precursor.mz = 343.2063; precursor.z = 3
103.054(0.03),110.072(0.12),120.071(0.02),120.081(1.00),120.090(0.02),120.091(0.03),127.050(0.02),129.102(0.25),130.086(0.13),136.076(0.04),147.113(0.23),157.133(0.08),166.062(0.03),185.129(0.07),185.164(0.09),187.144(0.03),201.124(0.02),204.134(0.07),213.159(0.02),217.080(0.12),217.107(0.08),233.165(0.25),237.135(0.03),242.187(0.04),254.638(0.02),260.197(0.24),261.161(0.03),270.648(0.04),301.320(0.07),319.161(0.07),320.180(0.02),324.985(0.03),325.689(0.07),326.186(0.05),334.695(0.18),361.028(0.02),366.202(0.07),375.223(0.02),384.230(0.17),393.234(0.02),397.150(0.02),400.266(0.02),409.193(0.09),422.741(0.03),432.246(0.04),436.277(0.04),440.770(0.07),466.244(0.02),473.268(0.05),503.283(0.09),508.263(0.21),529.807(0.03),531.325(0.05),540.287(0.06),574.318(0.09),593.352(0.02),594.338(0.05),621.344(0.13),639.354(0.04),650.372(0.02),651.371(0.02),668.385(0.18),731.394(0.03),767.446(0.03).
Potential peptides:
1) FIVHRDLK: near certain
Molecular formula: C48H78N14O11
Explained intensity: 68%
Cleavages seen: 7 of 7
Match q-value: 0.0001
Order not shown by the fragments: none
What each peak is:
ion	m/z
immonium H	110.072
immonium F	120.081
y1-H2O	129.102
y1-NH3	130.086
y1	147.113
internal IV-CO	185.164
internal IV	213.159
a2	233.165
internal VH	237.135
y2-H2O	242.187
y2	260.197
b2	261.161
y5-H2O++	325.689
y5-NH3++	326.186
y5++	334.695
y3	375.223
y6++	384.230
internal VHR	393.234
internal HRD	409.193
b7-H2O++	432.246
y7++	440.770
internal VHRD	508.263
y4	531.325
y5-H2O	650.372
y5	668.385
y6	767.446

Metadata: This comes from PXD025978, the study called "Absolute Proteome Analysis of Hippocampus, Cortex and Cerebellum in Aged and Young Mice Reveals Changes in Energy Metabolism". The sample was obtained from Mus musculus. Sample details: strain: C57BL/10J; extract: SDS lysate, MED FASP LysC and trypsin digest. Enzyme used for proteolysis: trypsin. Fragmentation: HCD; instrument: Q Exactive HF.